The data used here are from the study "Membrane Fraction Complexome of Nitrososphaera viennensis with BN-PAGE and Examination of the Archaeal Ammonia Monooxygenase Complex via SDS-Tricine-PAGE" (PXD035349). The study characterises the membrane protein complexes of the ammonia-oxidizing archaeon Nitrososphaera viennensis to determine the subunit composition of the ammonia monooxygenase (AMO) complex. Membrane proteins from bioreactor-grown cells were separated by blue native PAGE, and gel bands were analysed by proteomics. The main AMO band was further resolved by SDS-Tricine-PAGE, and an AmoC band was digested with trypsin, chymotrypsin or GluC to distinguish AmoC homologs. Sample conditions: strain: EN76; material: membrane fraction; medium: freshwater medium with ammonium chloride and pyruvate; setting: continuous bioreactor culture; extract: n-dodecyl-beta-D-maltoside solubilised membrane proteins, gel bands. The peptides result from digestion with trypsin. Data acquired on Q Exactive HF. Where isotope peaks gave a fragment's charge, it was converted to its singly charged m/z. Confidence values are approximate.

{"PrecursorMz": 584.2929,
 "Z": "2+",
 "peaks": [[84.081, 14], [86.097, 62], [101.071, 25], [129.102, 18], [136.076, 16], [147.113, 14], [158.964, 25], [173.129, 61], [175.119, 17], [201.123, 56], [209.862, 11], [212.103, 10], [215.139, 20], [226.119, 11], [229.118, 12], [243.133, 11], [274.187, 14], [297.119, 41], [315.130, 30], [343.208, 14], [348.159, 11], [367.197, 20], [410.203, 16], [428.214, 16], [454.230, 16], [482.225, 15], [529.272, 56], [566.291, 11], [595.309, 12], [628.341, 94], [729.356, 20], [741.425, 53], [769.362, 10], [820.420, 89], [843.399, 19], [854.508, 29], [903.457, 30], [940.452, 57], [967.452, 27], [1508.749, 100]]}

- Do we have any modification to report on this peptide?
  Yes. Modification list: oxidation on M3.

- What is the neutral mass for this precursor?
  1166.571 Da, the result of (m/z minus 1.00728) times 2.

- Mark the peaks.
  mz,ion
147.113,y1 +K
367.197,y3 +YG
482.225,y4 +D
595.309,y5 +I
820.420,y7 +PQ
967.452,y8 +M[Oxidation]
201.123,b2 +SI
348.159,b3 +M[Oxidation]
129.102,y1-H2O
903.457,y8-CH4SO
173.129,a2
454.230,PQID internal
84.081,imm(K-NH3)
86.097,imm(L/I)
101.071,imm(Q)
136.076,imm(Y)

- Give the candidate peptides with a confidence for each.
  SIM[Oxidation]PQIDYGK
ID confidence: good
Alternatives: -

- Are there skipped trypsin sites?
  Missed cleavages: none.

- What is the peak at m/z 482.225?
  The ion y4 gives the peak at m/z 482.225; it corresponds to the last 4 residues (DYGK), charge 1+.

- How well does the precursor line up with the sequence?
  Computed m/z 584.2894, giving +6.1 ppm error.

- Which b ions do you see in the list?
  b2 and b3.